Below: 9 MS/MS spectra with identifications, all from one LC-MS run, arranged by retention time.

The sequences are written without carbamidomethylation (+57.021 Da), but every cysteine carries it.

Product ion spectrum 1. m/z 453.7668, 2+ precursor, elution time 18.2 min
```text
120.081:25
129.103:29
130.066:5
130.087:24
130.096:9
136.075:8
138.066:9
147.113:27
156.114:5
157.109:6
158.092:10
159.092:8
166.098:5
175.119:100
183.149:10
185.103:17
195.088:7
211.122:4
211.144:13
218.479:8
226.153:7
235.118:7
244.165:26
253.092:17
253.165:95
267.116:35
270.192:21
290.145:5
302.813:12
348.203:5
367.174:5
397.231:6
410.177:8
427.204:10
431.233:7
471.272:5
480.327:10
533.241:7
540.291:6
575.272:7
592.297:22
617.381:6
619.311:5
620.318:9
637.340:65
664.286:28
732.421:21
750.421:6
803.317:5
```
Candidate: IRPLHDR, firm, 99%
Assignments:
```text
120.081:25 ?
129.103:29 ?
130.066:5 ?
130.087:24 ?
130.096:9 ?
136.075:8 ?
138.066:9 ?
147.113:27 ?
156.114:5 ?
157.109:6 y1-H2O+
158.092:10 y1-NH3+
159.092:8 ?
166.098:5 ?
175.119:100 y1+
183.149:10 internal PL-CO
185.103:17 ?
195.088:7 ?
211.122:4 ?
211.144:13 internal PL
218.479:8 ?
226.153:7 ?
235.118:7 ?
244.165:26 ?
253.092:17 internal HD
253.165:95 b2-NH3+
267.116:35 ?
270.192:21 b2+
290.145:5 y2+
302.813:12 ?
348.203:5 internal PLH
367.174:5 ?
397.231:6 y6++
410.177:8 y3-NH3+
427.204:10 y3+
431.233:7 ?
471.272:5 ?
480.327:10 b4+
533.241:7 ?
540.291:6 y4+
575.272:7 ?
592.297:22 ?
617.381:6 b5+
619.311:5 ?
620.318:9 y5-NH3+
637.340:65 y5+
664.286:28 ?
732.421:21 b6+
750.421:6 ?
803.317:5 ?
```

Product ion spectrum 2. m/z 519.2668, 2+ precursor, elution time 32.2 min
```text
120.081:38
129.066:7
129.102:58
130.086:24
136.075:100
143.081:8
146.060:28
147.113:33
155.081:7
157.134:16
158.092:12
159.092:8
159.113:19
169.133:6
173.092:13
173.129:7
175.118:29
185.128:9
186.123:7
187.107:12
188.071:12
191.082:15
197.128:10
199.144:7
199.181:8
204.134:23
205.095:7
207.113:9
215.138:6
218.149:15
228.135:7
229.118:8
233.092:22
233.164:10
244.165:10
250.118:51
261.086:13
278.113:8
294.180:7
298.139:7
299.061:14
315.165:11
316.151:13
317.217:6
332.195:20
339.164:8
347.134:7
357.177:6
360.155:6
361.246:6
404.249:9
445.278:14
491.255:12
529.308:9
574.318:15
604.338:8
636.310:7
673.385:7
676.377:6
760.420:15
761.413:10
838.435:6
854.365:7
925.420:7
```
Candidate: NYSVELNAK, firm, 99%
Assignments:
```text
120.081:38 ?
129.066:7 ?
129.102:58 y1-H2O+
130.086:24 y1-NH3+
136.075:100 immonium Y
143.081:8 ?
146.060:28 ?
147.113:33 y1+
155.081:7 ?
157.134:16 ?
158.092:12 ?
159.092:8 ?
159.113:19 ?
169.133:6 ?
173.092:13 ?
173.129:7 ?
175.118:29 ?
185.128:9 ?
186.123:7 ?
187.107:12 ?
188.071:12 ?
191.082:15 ?
197.128:10 ?
199.144:7 ?
199.181:8 ?
204.134:23 ?
205.095:7 ?
207.113:9 ?
215.138:6 ?
218.149:15 y2+
228.135:7 ?
229.118:8 ?
233.092:22 ?
233.164:10 ?
244.165:10 ?
250.118:51 a2+
261.086:13 b2-NH3+
278.113:8 b2+
294.180:7 ?
298.139:7 internal SVE-H2O
299.061:14 ?
315.165:11 y3-NH3+
316.151:13 internal SVE
317.217:6 ?
332.195:20 y3+
339.164:8 internal ELN-H2O
347.134:7 b3-H2O+
357.177:6 internal ELN
360.155:6 ?
361.246:6 ?
404.249:9 ?
445.278:14 y4+
491.255:12 ?
529.308:9 ?
574.318:15 y5+
604.338:8 ?
636.310:7 ?
673.385:7 y6+
676.377:6 ?
760.420:15 y7+
761.413:10 ?
838.435:6 ?
854.365:7 ?
925.420:7 ?
```

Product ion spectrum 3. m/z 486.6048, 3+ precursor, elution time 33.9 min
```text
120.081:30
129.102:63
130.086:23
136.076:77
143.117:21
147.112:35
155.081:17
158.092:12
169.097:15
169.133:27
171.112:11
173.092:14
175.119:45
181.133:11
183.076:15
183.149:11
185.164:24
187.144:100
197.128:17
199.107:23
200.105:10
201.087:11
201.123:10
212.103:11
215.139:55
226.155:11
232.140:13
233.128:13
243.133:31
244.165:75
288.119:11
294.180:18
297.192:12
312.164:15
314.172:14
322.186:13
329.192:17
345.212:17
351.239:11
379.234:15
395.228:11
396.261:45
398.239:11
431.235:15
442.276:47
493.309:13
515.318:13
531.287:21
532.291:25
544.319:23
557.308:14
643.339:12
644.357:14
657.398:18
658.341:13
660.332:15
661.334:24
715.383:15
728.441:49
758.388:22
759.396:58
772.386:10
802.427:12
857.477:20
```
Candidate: KAPVPYSAEVATPK, firm, 99%
Assignments:
```text
120.081:30 ?
129.102:63 y1-H2O+
130.086:23 y1-NH3+
136.076:77 immonium Y
143.117:21 ?
147.112:35 y1+
155.081:17 ?
158.092:12 ?
169.097:15 ?
169.133:27 ?
171.112:11 ?
173.092:14 ?
175.119:45 ?
181.133:11 ?
183.076:15 ?
183.149:11 ?
185.164:24 ?
187.144:100 ?
197.128:17 ?
199.107:23 ?
200.105:10 ?
201.087:11 ?
201.123:10 ?
212.103:11 ?
215.139:55 ?
226.155:11 y2-H2O+
232.140:13 ?
233.128:13 ?
243.133:31 ?
244.165:75 y2+
288.119:11 internal SAE
294.180:18 internal PVP
297.192:12 b3+
312.164:15 ?
314.172:14 y6-NH3++
322.186:13 ?
329.192:17 ?
345.212:17 y3+
351.239:11 ?
379.234:15 b4-NH3+
395.228:11 ?
396.261:45 b4+
398.239:11 y4-H2O+
431.235:15 ?
442.276:47 ?
493.309:13 b5+
515.318:13 y5+
531.287:21 ?
532.291:25 ?
544.319:23 ?
557.308:14 ?
643.339:12 ?
644.357:14 y6+
657.398:18 ?
658.341:13 ?
660.332:15 ?
661.334:24 ?
715.383:15 ?
728.441:49 ?
758.388:22 ?
759.396:58 ?
772.386:10 ?
802.427:12 y8+
857.477:20 ?
```
Probable co-eluting peptide: IEALIQQR (2+), giving y1+ 175.119, b2+ 243.133, y3+ 431.235, y4+ 544.319, y5+ 657.398, y6+ 728.441, y7+ 857.477

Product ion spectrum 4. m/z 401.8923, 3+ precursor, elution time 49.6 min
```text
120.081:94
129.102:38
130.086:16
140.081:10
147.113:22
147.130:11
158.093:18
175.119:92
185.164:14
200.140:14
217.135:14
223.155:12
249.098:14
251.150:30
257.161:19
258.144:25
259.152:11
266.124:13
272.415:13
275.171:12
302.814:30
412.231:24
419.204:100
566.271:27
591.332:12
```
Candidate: RFDFLLHQK, firm, 99%
Assignments:
```text
120.081:94 immonium F
129.102:38 y1-H2O+
130.086:16 y1-NH3+
140.081:10 ?
147.113:22 y1+
147.130:11 ?
158.093:18 ?
175.119:92 ?
185.164:14 ?
200.140:14 ?
217.135:14 ?
223.155:12 internal LH-CO
249.098:14 ?
251.150:30 internal LH
257.161:19 y2-H2O+
258.144:25 y2-NH3+
259.152:11 ?
266.124:13 internal HQ
272.415:13 ?
275.171:12 y2+
302.814:30 ?
412.231:24 y3+
419.204:100 b3+
566.271:27 b4+
591.332:12 ?
```

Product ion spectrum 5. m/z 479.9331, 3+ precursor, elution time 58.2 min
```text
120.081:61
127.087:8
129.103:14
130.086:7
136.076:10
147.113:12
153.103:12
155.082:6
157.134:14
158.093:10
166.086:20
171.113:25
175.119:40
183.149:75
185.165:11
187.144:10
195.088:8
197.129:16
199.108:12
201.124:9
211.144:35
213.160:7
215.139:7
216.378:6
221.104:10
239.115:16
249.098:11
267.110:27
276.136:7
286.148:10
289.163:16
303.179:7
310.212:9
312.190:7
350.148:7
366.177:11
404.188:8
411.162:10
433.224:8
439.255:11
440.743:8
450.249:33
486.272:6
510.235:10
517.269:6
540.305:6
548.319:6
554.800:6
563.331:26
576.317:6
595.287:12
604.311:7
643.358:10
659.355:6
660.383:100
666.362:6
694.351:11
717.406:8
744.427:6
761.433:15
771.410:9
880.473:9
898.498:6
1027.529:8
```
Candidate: TPIVEHTPLFQR, firm, 99%
Assignments:
```text
120.081:61 immonium F
127.087:8 ?
129.103:14 ?
130.086:7 ?
136.076:10 ?
147.113:12 ?
153.103:12 ?
155.082:6 ?
157.134:14 ?
158.093:10 y1-NH3+
166.086:20 ?
171.113:25 a2+
175.119:40 y1+
183.149:75 internal PI-CO
185.165:11 internal IV-CO
187.144:10 ?
195.088:8 ?
197.129:16 ?
199.108:12 b2+
201.124:9 ?
211.144:35 internal PI
213.160:7 internal IV
215.139:7 ?
216.378:6 ?
221.104:10 internal HT-H2O
239.115:16 internal HT
249.098:11 internal EH-H2O
267.110:27 internal EH
276.136:7 internal FQ
286.148:10 y2-NH3+
289.163:16 ?
303.179:7 y2+
310.212:9 internal PIV
312.190:7 b3+
350.148:7 ?
366.177:11 internal VEH
404.188:8 ?
411.162:10 ?
433.224:8 y3-NH3+
439.255:11 internal PIVE
440.743:8 y7-H2O++
450.249:33 y3+
486.272:6 internal PLFQ
510.235:10 ?
517.269:6 ?
540.305:6 b5+
548.319:6 ?
554.800:6 y9-H2O++
563.331:26 y4+
576.317:6 internal PIVEH
595.287:12 ?
604.311:7 ?
643.358:10 y5-NH3+
659.355:6 b6-H2O+
660.383:100 y5+
666.362:6 ?
694.351:11 ?
717.406:8 ?
744.427:6 ?
761.433:15 y6+
771.410:9 ?
880.473:9 y7-H2O+
898.498:6 y7+
1027.529:8 y8+
```

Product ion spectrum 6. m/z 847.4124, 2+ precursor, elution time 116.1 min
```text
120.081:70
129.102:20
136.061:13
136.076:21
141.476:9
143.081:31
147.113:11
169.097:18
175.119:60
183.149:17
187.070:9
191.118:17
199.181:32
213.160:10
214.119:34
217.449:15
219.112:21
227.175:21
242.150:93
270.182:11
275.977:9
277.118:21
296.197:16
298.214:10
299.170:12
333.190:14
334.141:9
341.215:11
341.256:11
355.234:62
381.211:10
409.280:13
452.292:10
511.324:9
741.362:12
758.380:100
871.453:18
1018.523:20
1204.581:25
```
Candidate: AAAFEGEFIPGSNIDR, good, 90%
Assignments:
```text
120.081:70 immonium F
129.102:20 ?
136.061:13 ?
136.076:21 ?
141.476:9 ?
143.081:31 b2+
147.113:11 ?
169.097:18 ?
175.119:60 y1+
183.149:17 ?
187.070:9 internal EG
191.118:17 internal AF-CO
199.181:32 ?
213.160:10 ?
214.119:34 b3+
217.449:15 ?
219.112:21 internal AF
227.175:21 ?
242.150:93 ?
270.182:11 ?
275.977:9 ?
277.118:21 internal FE
296.197:16 ?
298.214:10 ?
299.170:12 ?
333.190:14 ?
334.141:9 internal FEG
341.215:11 ?
341.256:11 ?
355.234:62 ?
381.211:10 ?
409.280:13 ?
452.292:10 ?
511.324:9 ?
741.362:12 y7-NH3+
758.380:100 y7+
871.453:18 y8+
1018.523:20 y9+
1204.581:25 y11+
```

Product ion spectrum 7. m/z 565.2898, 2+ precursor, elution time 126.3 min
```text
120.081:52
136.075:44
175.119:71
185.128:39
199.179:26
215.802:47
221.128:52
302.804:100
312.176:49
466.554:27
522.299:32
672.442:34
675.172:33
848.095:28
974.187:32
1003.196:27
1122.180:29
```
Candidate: LAM[+15.9949]FELSFR, good, 90%
Assignments:
```text
120.081:52 immonium F
136.075:44 ?
175.119:71 y1+
185.128:39 b2+
199.179:26 ?
215.802:47 ?
221.128:52 ?
302.804:100 ?
312.176:49 ?
466.554:27 ?
522.299:32 y4+
672.442:34 ?
675.172:33 ?
848.095:28 ?
974.187:32 ?
1003.196:27 ?
1122.180:29 ?
```

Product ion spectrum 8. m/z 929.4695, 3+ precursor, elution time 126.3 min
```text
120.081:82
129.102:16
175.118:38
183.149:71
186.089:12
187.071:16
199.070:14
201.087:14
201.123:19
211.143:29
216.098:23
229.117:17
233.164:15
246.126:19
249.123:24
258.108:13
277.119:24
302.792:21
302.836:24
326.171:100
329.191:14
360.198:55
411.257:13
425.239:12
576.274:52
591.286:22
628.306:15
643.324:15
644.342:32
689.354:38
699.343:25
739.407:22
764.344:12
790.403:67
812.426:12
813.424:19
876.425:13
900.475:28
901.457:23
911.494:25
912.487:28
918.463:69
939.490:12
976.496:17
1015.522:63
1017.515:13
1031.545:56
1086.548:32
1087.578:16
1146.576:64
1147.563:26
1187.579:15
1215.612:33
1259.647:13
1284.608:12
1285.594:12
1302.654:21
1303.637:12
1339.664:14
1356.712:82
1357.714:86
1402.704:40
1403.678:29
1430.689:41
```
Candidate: FEGTRPVLDAESQPIDIQTLSEGQR, firm, 99%
Assignments:
```text
120.081:82 immonium F
129.102:16 ?
175.118:38 y1+
183.149:71 internal PI-CO
186.089:12 internal GQ
187.071:16 internal EG
199.070:14 ?
201.087:14 internal AE
201.123:19 internal LS
211.143:29 internal PI
216.098:23 internal SQ
229.117:17 internal LD
233.164:15 ?
246.126:19 ?
249.123:24 a2+
258.108:13 ?
277.119:24 b2+
302.792:21 ?
302.836:24 ?
326.171:100 internal PID
329.191:14 ?
360.198:55 y3+
411.257:13 ?
425.239:12 internal PVLD
576.274:52 y5+
591.286:22 b5+
628.306:15 ?
643.324:15 ?
644.342:32 ?
689.354:38 y6+
699.343:25 ?
739.407:22 ?
764.344:12 ?
790.403:67 y7+
812.426:12 ?
813.424:19 ?
876.425:13 ?
900.475:28 ?
901.457:23 ?
911.494:25 ?
912.487:28 ?
918.463:69 y8+
939.490:12 ?
976.496:17 ?
1015.522:63 b9+
1017.515:13 ?
1031.545:56 y9+
1086.548:32 b10+
1087.578:16 ?
1146.576:64 y10+
1147.563:26 ?
1187.579:15 ?
1215.612:33 b11+
1259.647:13 y11+
1284.608:12 b12-H2O+
1285.594:12 b12-NH3+
1302.654:21 ?
1303.637:12 ?
1339.664:14 y12-NH3+
1356.712:82 y12+
1357.714:86 y12+ isotope
1402.704:40 ?
1403.678:29 ?
1430.689:41 b13+
```

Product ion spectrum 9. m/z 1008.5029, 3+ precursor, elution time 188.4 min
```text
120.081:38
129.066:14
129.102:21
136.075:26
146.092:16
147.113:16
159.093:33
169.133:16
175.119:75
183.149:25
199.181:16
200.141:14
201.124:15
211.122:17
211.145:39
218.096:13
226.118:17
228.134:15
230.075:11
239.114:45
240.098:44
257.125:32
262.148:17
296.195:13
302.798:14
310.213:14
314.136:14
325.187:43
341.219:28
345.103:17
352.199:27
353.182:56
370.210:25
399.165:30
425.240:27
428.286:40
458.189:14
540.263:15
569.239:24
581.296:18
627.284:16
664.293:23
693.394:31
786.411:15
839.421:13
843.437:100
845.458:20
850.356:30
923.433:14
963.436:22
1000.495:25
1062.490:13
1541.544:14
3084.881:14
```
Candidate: QQILNIFLEDDRFVETVLGEASESDR, good, 90%
Assignments:
```text
120.081:38 immonium F
129.066:14 ?
129.102:21 ?
136.075:26 ?
146.092:16 ?
147.113:16 ?
159.093:33 ?
169.133:16 ?
175.119:75 y1+
183.149:25 ?
199.181:16 ?
200.141:14 ?
201.124:15 ?
211.122:17 ?
211.145:39 ?
218.096:13 ?
226.118:17 ?
228.134:15 ?
230.075:11 ?
239.114:45 b2-H2O+
240.098:44 b2-NH3+
257.125:32 b2+
262.148:17 ?
296.195:13 ?
302.798:14 ?
310.213:14 ?
314.136:14 ?
325.187:43 ?
341.219:28 internal ILN
345.103:17 ?
352.199:27 b3-H2O+
353.182:56 b3-NH3+
370.210:25 b3+
399.165:30 ?
425.240:27 ?
428.286:40 ?
458.189:14 ?
540.263:15 ?
569.239:24 ?
581.296:18 ?
627.284:16 ?
664.293:23 y6+
693.394:31 b6-NH3+
786.411:15 ?
839.421:13 ?
843.437:100 ?
845.458:20 ?
850.356:30 y8+
923.433:14 ?
963.436:22 y9+
1000.495:25 ?
1062.490:13 ?
1541.544:14 ?
3084.881:14 ?
```

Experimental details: Species in the dataset: Candida albicans and Proteus mirabilis HI4320. Recorded for this sample: strain: HI4320; medium: KBM cell culture medium; treatment: none (unconditioned medium); time: 5 h. The proteins had been digested by trypsin. Instrument: Q Exactive HF.